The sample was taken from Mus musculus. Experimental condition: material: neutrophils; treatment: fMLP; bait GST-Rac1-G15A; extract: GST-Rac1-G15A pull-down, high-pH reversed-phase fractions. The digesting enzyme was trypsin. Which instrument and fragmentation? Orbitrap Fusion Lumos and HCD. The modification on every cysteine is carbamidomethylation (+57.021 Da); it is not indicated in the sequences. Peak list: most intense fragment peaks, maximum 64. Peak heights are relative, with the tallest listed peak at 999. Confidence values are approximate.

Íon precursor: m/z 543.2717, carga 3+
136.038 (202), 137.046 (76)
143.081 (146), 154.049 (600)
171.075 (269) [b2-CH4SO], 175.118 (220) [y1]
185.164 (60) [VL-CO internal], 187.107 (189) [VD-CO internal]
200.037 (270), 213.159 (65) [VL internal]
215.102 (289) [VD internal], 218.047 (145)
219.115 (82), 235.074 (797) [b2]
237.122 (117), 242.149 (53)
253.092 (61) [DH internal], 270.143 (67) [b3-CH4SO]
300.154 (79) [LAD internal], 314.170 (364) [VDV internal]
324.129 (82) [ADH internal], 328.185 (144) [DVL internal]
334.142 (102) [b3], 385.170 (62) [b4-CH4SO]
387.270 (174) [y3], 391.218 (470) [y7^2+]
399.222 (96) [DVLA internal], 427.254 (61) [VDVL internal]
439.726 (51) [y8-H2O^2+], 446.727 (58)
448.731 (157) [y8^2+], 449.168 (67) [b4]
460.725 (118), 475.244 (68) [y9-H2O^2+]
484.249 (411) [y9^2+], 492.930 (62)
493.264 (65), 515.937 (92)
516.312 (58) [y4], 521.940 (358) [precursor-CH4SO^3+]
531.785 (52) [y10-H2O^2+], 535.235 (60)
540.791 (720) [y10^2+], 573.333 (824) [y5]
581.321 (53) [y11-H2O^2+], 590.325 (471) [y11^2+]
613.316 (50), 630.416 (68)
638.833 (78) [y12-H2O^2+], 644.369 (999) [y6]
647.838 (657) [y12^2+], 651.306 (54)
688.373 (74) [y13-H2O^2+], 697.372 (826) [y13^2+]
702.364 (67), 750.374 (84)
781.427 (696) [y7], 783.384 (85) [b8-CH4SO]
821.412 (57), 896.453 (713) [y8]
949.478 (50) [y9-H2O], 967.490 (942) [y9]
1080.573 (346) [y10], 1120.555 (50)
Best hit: SM[+15.9949]VDVLADHAGELVR
Estimated confidence: 99%
Lower-ranked matches: -
Mods: oxidation on M2 | Formula: C68H114N20O24S | Mass error: -6.3 ppm | Matched intensity: 83% | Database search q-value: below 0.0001 | Residues the ladder does not order: S1-M2, L13-V14